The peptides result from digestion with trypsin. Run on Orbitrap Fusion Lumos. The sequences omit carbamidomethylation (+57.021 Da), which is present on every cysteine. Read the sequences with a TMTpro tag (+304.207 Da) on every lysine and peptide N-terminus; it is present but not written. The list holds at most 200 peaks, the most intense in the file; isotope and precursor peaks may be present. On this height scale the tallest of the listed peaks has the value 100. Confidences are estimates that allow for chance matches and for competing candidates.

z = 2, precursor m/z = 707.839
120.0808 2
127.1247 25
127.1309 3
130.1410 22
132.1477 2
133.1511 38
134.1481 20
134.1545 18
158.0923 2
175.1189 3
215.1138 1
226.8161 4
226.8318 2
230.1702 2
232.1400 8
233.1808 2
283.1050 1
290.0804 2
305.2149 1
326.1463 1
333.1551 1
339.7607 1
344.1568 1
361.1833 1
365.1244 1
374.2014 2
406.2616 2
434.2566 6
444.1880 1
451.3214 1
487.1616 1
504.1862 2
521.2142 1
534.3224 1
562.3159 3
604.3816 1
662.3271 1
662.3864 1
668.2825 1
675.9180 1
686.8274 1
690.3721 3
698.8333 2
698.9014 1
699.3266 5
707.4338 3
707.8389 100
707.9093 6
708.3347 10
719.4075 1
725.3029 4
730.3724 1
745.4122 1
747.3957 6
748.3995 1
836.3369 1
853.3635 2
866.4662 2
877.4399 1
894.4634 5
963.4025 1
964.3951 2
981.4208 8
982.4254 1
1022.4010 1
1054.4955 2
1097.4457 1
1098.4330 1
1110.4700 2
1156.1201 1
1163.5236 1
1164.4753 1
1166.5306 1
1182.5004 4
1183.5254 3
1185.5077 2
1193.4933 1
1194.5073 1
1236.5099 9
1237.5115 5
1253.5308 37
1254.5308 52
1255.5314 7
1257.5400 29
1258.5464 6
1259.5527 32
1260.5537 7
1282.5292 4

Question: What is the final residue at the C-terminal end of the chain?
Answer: Residue: arginine (R).

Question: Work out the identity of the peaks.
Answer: 120.08 [imm F], 127.12 [tag reporter], 127.13 [tag reporter], 130.14 [tag reporter], 132.15 [tag reporter], 133.15 [tag reporter], 134.15 [tag reporter], 134.15 [tag reporter], 158.09 [y1-NH3], 175.12 [y1], 215.11 [y2-NH3], 232.14 [y2], 305.21 [whole tag], 333.16 [internal-QGF], 344.16 [y3-NH3], 361.18 [y3], 406.26 [a1], 434.26 [b1], 504.19 [y4-NH3], 521.21 [y4], 534.32 [a2], 562.32 [b2], 668.28 [y5], 690.37 [b3], 698.83 [precursor-H2O++], 699.33 [precursor-NH3++], 707.84 [precursor++], 708.33 [precursor++ 13C], 725.30 [y6], 730.37 [b4-NH3], 747.40 [b4], 748.40 [b4 13C], 836.34 [y7-NH3], 853.36 [y7], 866.47 [a5], 877.44 [b5-NH3], 894.46 [b5], 963.40 [y8-H2O], 964.40 [y8-NH3], 981.42 [y8], 982.43 [y8 13C], 1054.50 [b6]

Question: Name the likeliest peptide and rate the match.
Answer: EQQGFCEGR [99%]